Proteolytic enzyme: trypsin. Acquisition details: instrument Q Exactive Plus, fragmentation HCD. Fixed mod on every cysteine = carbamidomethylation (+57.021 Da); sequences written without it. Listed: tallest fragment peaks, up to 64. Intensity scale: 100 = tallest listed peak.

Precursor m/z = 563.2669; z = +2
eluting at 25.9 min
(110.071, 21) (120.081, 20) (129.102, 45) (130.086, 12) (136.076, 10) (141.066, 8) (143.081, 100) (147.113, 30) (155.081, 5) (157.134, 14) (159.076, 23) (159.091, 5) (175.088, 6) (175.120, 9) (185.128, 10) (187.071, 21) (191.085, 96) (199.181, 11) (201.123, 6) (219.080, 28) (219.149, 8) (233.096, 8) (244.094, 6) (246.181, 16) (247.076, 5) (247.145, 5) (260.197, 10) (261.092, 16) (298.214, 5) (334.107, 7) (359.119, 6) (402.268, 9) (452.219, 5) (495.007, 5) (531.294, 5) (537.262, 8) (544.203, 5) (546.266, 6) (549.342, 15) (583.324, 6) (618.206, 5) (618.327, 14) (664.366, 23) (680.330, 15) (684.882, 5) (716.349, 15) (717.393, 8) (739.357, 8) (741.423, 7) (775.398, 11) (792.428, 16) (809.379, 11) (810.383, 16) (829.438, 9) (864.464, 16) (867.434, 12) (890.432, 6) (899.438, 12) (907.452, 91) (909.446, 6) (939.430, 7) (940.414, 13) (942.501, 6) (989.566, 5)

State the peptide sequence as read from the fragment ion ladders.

At charge 2+, a precursor m/z of 563.2669 gives a neutral mass of 1124.519 Da.

y series, read from the C-terminus, starting from water plus a proton (19.018):
y1 147.113: +128.095 = K
y2 246.181: +99.068 = V
y? 402.268: +156.087 = possibly R, or G + V (order not shown)
y? 549.342: +147.074 = F
y? 664.366: +115.024 = D
y? 792.428: +128.062 = Q
y? 907.452: +115.024 = D
What remains between the final y ion and the whole peptide (MH+)? 218.07 = possibly A + M(+15.99), or M + S (order not shown)

Series: b; read from: N-terminus; start: a proton (1.007):
b2 219.080: +218.073 = possibly A + M(+15.99), or M + S (order not shown)
b3 334.107: +115.027 = D

Reading, N- to C-terminus: <gap 218.073>DQDF<gap 156.087>VK (unresolved stretches are given as masses).

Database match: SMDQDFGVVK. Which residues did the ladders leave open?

The gap of 218.073 is SM, calculated 218.073.
The gap of 156.087 is GV, calculated 156.090.
Total: 1124.517 Da calculated, 1124.519 Da from the precursor.

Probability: 99%
Annotated peaks:
120.081,imm(F)
129.102,y1-H2O
130.086,y1-NH3
147.113,y1
191.085,a2
219.080,b2
246.181,y2
334.107,b3
359.119,internal DQD
402.268,y4
549.342,y5
664.366,y6
775.398,y7-NH3
792.428,y7
890.432,y8-NH3
907.452,y8